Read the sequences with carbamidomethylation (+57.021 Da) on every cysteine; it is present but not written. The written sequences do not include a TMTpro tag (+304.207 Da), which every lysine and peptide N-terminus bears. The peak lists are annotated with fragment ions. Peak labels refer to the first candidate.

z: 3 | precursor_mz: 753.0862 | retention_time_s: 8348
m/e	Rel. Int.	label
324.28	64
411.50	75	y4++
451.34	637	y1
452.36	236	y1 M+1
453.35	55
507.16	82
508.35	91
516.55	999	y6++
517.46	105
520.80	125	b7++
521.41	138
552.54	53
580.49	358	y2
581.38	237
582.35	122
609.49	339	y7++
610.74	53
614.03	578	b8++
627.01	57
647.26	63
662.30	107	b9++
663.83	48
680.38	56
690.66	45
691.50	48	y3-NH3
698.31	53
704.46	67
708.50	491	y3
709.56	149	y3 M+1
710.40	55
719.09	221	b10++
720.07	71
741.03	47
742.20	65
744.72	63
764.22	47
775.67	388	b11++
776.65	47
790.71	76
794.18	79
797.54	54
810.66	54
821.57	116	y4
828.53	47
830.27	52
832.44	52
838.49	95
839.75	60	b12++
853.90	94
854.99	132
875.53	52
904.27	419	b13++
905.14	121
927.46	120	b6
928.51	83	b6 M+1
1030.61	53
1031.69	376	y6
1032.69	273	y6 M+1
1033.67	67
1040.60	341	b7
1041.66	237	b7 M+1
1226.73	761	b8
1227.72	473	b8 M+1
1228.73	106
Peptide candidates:
1. GTADDYLWPLIQEK (high, 99%)
Mods: only the fixed ones
Calculated monoisotopic mass: 2256.2287 Da
Precursor error: +3.6 ppm
Backbone bonds with an ion: 8 of 13
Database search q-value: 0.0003
Taxon: Homo sapiens
Precursor neutral mass: 2256.237 Da
Order not fixed by the main ion series: G1-Y6

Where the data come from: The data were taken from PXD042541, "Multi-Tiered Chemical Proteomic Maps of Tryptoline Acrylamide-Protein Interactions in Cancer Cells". Sample organism: Homo sapiens. Sample conditions: strain: Ramos; material: cells. Enzymatic digestion was performed using trypsin. Fragmentation = CID. Low-resolution MS/MS; allow 0.5 m/z on fragment masses.